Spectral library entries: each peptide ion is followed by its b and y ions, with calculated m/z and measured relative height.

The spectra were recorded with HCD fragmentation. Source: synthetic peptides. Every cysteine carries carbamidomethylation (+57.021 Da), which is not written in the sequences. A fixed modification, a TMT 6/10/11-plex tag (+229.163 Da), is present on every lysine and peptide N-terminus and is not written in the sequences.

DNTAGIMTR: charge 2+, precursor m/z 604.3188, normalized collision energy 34
175.1190 : 100 y(1)
276.1666 : 11 y(2)
345.1971 : 67 b(1)
407.2071 : 12 y(3)
459.2401 : 20 b(2)
520.2912 : 4 y(4)
560.2878 : 26 b(3)
577.3126 : 18 y(5)
631.3249 : 28 b(4)
648.3497 : 21 y(6)
688.3463 : 89 b(5)
749.3975 : 17 y(7)
801.4304 : 98 b(6)
863.4404 : 56 y(8)
932.4709 : 50 b(7)
1033.5186 : 26 b(8)

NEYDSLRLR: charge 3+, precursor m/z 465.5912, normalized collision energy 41
175.1190 : 57 y(1)
279.1977 : 6 y(4)^2
288.2030 : 25 y(2)
322.7137 : 86 y(5)^2
344.2131 : 60 b(1)
461.7589 : 6 y(7)^2
473.2557 : 100 b(2)
526.2802 : 4 y(8)^2
554.2852 : 5 b(7)^2
610.8273 : 5 b(8)^2
636.3190 : 17 b(3)
644.4202 : 11 y(5)
751.3460 : 53 b(4)
838.3781 : 9 b(5)
951.4621 : 4 b(6)
1051.5531 : 3 y(8)

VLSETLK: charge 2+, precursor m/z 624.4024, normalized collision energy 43
329.2386 : 100 b(1)
376.2757 : 62 y(1)
442.3227 : 33 b(2)
489.3598 : 19 y(2)
529.3547 : 16 b(3)
590.4075 : 20 y(3)
658.3973 : 21 b(4)
719.4501 : 6 y(4)
759.4450 : 15 b(5)
806.4821 : 13 y(5)
872.5291 : 4 b(6)
919.5662 : 12 y(6)

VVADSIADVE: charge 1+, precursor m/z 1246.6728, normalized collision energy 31
329.2386 : 74 b(1)
428.3070 : 64 b(2)
499.3441 : 37 b(3)
614.3711 : 100 b(4)
701.4031 : 62 b(5)
814.4872 : 29 b(6)
885.5243 : 14 b(7)
1000.5513 : 28 b(8)
1099.6196 : 4 b(9)

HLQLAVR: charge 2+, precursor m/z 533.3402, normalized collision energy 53
175.1190 : 88 y(1)
274.1874 : 8 y(2)
345.2245 : 5 y(3)
367.2291 : 100 b(1)
458.3085 : 8 y(4)
480.3132 : 64 b(2)
586.3671 : 5 y(5)
608.3718 : 40 b(3)
699.4512 : 8 y(6)
721.4558 : 5 b(4)

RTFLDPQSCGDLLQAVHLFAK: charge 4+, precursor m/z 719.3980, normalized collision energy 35
374.2394 : 2 b(4)^2
376.2757 : 22 y(1)
422.7657 : 11 y(5)^2
431.7528 : 100 b(5)^2
447.3128 : 18 y(2)
472.3000 : 2 y(6)^2
480.2792 : 2 b(6)^2
544.3085 : 6 b(7)^2
594.3813 : 44 y(3)
628.3898 : 2 y(9)^2
634.3874 : 2 b(3)
684.9319 : 3 y(10)^2
707.4653 : 28 y(4)
723.3755 : 5 b(17)^3
747.4715 : 2 b(4)
753.8641 : 28 b(11)^2
761.0702 : 2 b(18)^3
770.9561 : 2 y(12)^2
810.4061 : 22 b(12)^2
844.5242 : 24 y(5)
850.9714 : 2 y(13)^2
862.4984 : 29 b(5)
866.9481 : 10 b(13)^2
894.4874 : 5 y(14)^2
930.9774 : 13 b(14)^2
943.5927 : 5 y(6)
958.5167 : 3 y(15)^2
966.4960 : 17 b(15)^2
1007.0431 : 13 y(16)^2
1014.6298 : 5 y(7)
1016.0302 : 9 b(16)^2
1142.6884 : 4 y(8)
1255.7725 : 2 y(9)
1506.7208 : 2 b(11)

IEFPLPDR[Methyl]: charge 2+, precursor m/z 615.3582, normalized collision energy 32
189.1346 : 100 y(1)
343.2543 : 25 b(1)
401.2143 : 6 y(3)
472.2969 : 32 b(2)
514.2984 : 1 y(4)
611.3511 : 17 y(5)
619.3653 : 29 b(3)
716.4180 : 4 b(4)
758.4196 : 11 y(6)
829.5021 : 19 b(5)
887.4622 : 12 y(7)
1041.5818 : 19 b(7)

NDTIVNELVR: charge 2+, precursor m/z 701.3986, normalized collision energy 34
175.1190 : 100 y(1)
344.2131 : 18 b(1)
387.2714 : 37 y(3)
459.2401 : 92 b(2)
560.2878 : 33 b(3)
673.3718 : 52 b(4)
729.4254 : 18 y(6)
772.4402 : 44 b(5)
842.5094 : 20 y(7)
886.4832 : 25 b(6)
943.5571 : 68 y(8)
1015.5258 : 76 b(7)
1058.5841 : 36 y(9)
1128.6099 : 36 b(8)
1227.6782 : 34 b(9)

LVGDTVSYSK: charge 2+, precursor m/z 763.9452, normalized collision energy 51
343.2543 : 100 b(1)
376.2757 : 15 y(1)
442.3227 : 21 b(2)
463.3078 : 16 y(2)
499.3441 : 10 b(3)
614.3711 : 60 b(4)
626.3711 : 5 y(3)
713.4031 : 5 y(4)
715.4188 : 11 b(5)
814.4872 : 2 b(6)

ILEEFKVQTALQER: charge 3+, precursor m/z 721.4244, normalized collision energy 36
175.1190 : 98 y(1)
304.1616 : 9 y(2)
343.2543 : 78 b(1)
432.2201 : 10 y(3)
456.3383 : 32 b(2)
545.3042 : 11 y(4)
585.3809 : 43 b(3)
609.8785 : 76 b(6)^2
616.3413 : 20 y(5)
651.3906 : 20 y(9)^2
659.4128 : 48 b(7)^2
714.4235 : 40 b(4)
717.3890 : 32 y(6)
723.4421 : 47 b(8)^2
724.9248 : 48 y(10)^2
773.9659 : 43 b(9)^2
789.4460 : 37 y(11)^2
809.4844 : 72 b(10)^2
845.4476 : 48 y(7)
853.9673 : 39 y(12)^2
861.4919 : 17 b(5)
866.0265 : 44 b(11)^2
910.5094 : 100 y(13)^2
930.0558 : 26 b(12)^2
944.5160 : 41 y(8)
994.5771 : 61 b(13)^2
1218.7499 : 2 b(6)
1301.7739 : 6 y(9)
1317.8182 : 3 b(7)
1448.8423 : 5 y(10)
1577.8849 : 3 y(11)
1617.9617 : 2 b(10)
1706.9275 : 2 y(12)